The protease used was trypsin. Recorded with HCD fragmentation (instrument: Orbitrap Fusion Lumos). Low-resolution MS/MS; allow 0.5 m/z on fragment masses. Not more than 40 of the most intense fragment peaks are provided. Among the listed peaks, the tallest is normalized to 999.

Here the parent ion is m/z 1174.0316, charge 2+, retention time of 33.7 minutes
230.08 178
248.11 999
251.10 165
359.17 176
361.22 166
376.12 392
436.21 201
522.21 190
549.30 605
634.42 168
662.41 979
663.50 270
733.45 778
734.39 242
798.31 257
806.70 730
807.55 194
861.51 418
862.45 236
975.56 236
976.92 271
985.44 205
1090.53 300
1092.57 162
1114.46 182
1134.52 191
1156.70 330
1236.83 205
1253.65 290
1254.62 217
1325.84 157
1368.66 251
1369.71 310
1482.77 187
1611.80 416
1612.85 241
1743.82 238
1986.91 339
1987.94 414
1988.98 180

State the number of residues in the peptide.
Length: 20 residues.

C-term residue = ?
The residue is glutamine (Q).

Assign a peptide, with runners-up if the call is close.
LHQGLIAQNDYDNEMEDITQ
Posterior probability: 0.99

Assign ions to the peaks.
{"248.11": "y2", "251.10": "b2", "436.21": "b4", "549.30": "b5", "662.41": "b6", "733.45": "b7", "861.51": "b8", "975.56": "b9", "1090.53": "b10", "1253.65": "b11", "1368.66": "b12", "1482.77": "b13", "1611.80": "b14", "806.70": "b14^2", "1986.91": "b17", "230.08": "y2-H2O", "634.42": "a6", "361.22": "y3 or b3-H2O", "663.50": "b6 13C", "734.39": "b7 13C", "862.45": "b8 13C", "1254.62": "b11 13C", "1612.85": "b14 13C", "1987.94": "b17 13C"}

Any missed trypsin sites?
No missed cleavages.

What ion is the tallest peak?
m/z: 248.11 | Ion: y2 | Description: the last 2 residues (TQ), charge 1+